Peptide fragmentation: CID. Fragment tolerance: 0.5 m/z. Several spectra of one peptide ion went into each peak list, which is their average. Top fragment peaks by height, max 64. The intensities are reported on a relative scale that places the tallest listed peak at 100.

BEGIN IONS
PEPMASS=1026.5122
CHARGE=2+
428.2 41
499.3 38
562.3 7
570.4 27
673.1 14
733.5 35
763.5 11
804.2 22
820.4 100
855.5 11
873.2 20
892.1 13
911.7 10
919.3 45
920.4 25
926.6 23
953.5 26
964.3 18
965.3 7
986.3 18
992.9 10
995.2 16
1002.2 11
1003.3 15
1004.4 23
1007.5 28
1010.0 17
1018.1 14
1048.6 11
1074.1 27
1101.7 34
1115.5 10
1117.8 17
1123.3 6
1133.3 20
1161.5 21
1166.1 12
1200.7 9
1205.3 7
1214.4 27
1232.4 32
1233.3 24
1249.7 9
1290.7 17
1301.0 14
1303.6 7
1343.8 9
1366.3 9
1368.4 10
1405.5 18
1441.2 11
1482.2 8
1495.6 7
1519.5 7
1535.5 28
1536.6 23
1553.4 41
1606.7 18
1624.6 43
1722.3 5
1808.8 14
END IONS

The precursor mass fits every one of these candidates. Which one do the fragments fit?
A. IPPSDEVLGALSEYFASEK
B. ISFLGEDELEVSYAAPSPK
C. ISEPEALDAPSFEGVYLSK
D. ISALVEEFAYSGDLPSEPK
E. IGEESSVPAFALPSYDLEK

The answer is ISFLGEDELEVSYAAPSPK, option B.

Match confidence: 99%
Marked peaks: {"y4": 428.2, "y5": 499.3, "y6": 570.4, "y7": 733.5, "y8": 820.4, "b8-H2O": 873.2, "y9": 919.3, "y9 iso1": 920.4, "y17++": 926.6, "b9-H2O": 986.3, "b9": 1004.4, "y10": 1048.6, "b10-H2O": 1115.5, "b10": 1133.3, "y11": 1161.5, "b11-H2O": 1214.4, "b11": 1232.4, "b11 iso1": 1233.3, "y12": 1290.7, "y13": 1405.5, "b14-H2O": 1535.5, "b14-H2O iso1": 1536.6, "b14": 1553.4, "b15-H2O": 1606.7, "b15": 1624.6, "b17": 1808.8}